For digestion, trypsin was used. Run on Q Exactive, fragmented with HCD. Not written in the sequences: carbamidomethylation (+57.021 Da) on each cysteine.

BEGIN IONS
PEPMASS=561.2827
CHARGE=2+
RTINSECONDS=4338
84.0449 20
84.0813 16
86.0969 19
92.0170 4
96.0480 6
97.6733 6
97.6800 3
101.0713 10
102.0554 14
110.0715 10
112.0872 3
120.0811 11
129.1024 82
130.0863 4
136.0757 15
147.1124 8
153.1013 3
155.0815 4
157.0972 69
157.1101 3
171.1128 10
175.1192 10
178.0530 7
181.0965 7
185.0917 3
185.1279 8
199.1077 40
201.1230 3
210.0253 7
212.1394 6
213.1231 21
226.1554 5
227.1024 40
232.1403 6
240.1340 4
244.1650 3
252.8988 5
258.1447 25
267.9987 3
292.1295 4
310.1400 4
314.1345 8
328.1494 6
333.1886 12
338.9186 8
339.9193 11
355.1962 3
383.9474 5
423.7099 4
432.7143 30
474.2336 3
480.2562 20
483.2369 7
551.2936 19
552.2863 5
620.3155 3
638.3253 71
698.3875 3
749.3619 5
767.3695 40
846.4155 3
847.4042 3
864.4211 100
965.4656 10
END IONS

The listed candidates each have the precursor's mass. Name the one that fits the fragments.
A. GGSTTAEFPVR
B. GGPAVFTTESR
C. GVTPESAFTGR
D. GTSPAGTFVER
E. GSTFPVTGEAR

C fits best. Counting the matched b and y ions gives 1 for A, 1 for B, 14 for C, 1 for D and 1 for E.

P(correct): 0.99
Interpreted peaks: 175.12 y1; 232.14 y2; 333.19 y3; 480.26 y4; 551.29 y5; 638.33 y6; 767.37 y7; 864.42 y8; 432.71 y8++; 965.47 y9; 483.24 y9++; 157.10 b2; 258.14 b3; 355.20 b4; 157.11 y1-H2O; 620.32 y6-H2O; 749.36 y7-H2O; 846.42 y8-H2O; 423.71 y8-H2O++; 474.23 y9-H2O++; 240.13 b3-H2O; 129.10 a2; 171.11 TP-CO internal; 181.10 TP-H2O internal; 199.11 TP internal; 201.12 VT internal; 227.10 PE internal; 310.14 TPE-H2O internal; 314.13 PES internal; 328.15 TPE internal; 84.04 imm. E-H2O; 102.06 imm. E; 112.09 imm. R-NH3; 120.08 imm. F